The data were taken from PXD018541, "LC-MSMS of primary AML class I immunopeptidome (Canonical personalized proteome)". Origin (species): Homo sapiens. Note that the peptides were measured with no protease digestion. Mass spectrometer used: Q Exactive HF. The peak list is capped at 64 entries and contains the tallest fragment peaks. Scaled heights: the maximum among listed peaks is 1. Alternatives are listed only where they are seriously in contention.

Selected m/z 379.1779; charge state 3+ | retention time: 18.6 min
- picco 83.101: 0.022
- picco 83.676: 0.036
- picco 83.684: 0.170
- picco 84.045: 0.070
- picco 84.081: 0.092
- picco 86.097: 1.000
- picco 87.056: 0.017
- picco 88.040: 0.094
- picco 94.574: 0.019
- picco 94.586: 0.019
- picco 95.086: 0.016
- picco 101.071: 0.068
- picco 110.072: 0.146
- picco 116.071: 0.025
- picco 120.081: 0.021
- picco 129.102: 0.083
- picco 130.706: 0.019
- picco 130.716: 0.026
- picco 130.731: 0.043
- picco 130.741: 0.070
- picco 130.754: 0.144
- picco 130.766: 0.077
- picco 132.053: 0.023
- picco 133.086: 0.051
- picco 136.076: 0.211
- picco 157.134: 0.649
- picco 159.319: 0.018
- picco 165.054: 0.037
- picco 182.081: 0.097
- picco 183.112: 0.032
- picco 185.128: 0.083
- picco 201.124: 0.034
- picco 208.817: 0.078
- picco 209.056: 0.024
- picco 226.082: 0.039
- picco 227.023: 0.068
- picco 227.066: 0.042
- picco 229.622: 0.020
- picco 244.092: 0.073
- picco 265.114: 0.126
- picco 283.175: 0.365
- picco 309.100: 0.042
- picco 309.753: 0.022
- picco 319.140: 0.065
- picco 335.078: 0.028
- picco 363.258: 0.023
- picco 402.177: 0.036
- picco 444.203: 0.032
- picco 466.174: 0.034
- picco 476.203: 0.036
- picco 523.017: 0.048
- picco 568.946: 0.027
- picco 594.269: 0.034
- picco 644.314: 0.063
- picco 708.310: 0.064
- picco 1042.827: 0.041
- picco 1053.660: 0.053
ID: ALDQNKM[Oxidation]HY
P(correct): 99%
Lower-ranked matches: nothing close
Mods: oxidation on M7; Molecular formula: C48H74N14O16S; Precursor mass error: -0.8 ppm; Matched intensity: 59%; Protein's organism: Homo sapiens; Measured neutral mass: 1134.512 Da; Residues the ladder does not order: A1-L2, D3-Q4
Labelled peaks:
182.081 y1
319.140 y2
466.174 y3
594.269 y4
708.310 y5
476.203 y7 2+
185.128 b2
402.177 y3-CH4SO
644.314 y5-CH4SO
444.203 y7-CH4SO 2+
157.134 a2
244.092 DQ internal
84.045 imm(Q-NH3)
84.081 imm(K-NH3)
86.097 imm(L/I)
87.056 imm(N)
88.040 imm(D)
101.071 imm(Q)
110.072 imm(H)
136.076 imm(Y)